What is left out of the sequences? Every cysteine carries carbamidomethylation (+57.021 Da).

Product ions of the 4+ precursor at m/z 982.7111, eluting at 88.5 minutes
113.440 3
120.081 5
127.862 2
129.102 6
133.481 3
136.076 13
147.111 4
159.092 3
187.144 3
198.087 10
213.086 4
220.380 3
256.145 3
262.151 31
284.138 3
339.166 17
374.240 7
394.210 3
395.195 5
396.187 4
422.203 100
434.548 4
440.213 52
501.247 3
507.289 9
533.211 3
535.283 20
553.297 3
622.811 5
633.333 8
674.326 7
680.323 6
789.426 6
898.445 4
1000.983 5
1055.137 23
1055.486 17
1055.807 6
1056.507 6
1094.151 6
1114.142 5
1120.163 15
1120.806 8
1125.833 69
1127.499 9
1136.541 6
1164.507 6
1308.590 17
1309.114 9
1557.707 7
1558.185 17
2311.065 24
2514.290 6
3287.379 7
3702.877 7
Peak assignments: 262.151 = y2, 622.811 = y11^2, 680.323 = y12^2, 1000.983 = y17^2, 2311.065 = y19, 1055.137 = y27^3, 1125.833 = y29^3, 339.166 = b3, 440.213 = b4, 553.297 = b5, 1055.486 = y9-NH3, 422.203 = b4-H2O, 535.283 = b5-H2O, 633.333 = b6-NH3, 213.086 = internal PD, 120.081 = imm(F), 136.076 = imm(Y), 159.092 = imm(W)
Best hit: (pyro)-QLNTLPDFGNDNPHAFYIWNLDDATRPAAHYDSR [good]
Modified residues: cyclisation to pyroglutamate on the N-terminus
Calculated mass: 3926.8037 Da
Error: +2.9 ppm
Explained intensity: 63%
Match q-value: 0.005
Protein: GH14707p (Dmel\CG10859, Q9VJY4)
Residues: 200-233
Organism: Drosophila melanogaster
Precursor neutral mass: 3926.815 Da

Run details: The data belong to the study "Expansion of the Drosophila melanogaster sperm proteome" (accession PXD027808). Species of origin: Drosophila melanogaster. Conditions of this sample: strain: w1118; material: sperm from seminal vesicles; time: 7 days old; medium: cornmeal medium. Proteolysis: trypsin. The instrument was Q Exactive.